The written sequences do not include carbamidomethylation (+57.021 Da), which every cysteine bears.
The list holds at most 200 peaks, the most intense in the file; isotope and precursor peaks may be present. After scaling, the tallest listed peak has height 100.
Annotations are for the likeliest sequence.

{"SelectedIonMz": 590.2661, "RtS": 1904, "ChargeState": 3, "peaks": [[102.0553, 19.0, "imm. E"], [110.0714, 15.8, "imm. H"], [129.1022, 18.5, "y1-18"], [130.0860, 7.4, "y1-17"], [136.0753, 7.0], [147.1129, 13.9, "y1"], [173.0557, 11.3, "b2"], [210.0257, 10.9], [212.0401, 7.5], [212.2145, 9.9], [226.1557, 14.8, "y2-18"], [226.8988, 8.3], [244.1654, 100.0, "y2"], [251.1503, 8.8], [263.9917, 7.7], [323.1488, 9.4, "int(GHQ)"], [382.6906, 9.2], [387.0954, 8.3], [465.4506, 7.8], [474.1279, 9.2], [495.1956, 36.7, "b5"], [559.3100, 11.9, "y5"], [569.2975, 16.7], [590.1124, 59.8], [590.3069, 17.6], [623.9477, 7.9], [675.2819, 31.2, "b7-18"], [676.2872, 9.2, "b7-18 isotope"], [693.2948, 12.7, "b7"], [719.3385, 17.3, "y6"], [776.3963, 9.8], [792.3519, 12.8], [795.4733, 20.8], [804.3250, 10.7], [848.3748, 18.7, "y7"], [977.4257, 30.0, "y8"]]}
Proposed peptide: GDGHQPTVEECDSIPK (prob. 0.99)
Molecular formula: C72H113N21O29S
Precursor error: +1.7 ppm
Matched intensity: 60%
Bonds covered: 9 of 15
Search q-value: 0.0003
Precursor neutral mass: 1767.776 Da
Order not fixed by the main ion series: G1-D2, G3-Q5, P6-T7, D12-I14

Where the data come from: The proteins had been digested by trypsin. Spectra from Q Exactive, fragmentation method HCD.